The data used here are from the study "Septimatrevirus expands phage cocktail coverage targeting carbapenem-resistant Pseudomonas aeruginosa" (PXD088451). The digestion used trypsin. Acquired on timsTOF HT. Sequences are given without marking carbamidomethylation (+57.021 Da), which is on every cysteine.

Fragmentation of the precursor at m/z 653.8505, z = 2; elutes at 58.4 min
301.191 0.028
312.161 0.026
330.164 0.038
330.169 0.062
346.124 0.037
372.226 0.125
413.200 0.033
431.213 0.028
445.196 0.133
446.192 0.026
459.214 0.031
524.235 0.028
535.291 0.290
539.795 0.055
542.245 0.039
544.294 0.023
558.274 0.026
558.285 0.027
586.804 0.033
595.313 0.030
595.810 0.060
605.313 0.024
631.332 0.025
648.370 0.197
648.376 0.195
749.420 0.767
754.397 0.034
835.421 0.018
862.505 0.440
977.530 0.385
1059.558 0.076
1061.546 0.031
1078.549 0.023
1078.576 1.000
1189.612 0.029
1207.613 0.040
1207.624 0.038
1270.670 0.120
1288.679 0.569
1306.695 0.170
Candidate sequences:
1. VETDLTLYAGPK, probability 99%
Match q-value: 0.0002 | Neutral mass: 1305.686 Da | Residues whose order the peaks leave open: G10-K12
Peak assignments:
  301.19 y3+
  312.16 b3-H2O+
  330.16 b3+
  346.12 int. ETD
  372.23 y4+
  431.21 int. TDLT
  445.20 b4+
  535.29 y5+
  539.80 y10++
  558.27 b5+
  595.31 y11-H2O++
  595.81 y11-NH3++
  648.37 y6+
  749.42 y7+
  754.40 b7-H2O+
  862.51 y8+
  977.53 y9+
  1061.55 y10-NH3+
  1078.58 y10+
  1189.61 y11-H2O+
  1207.62 y11+
  1306.70 p+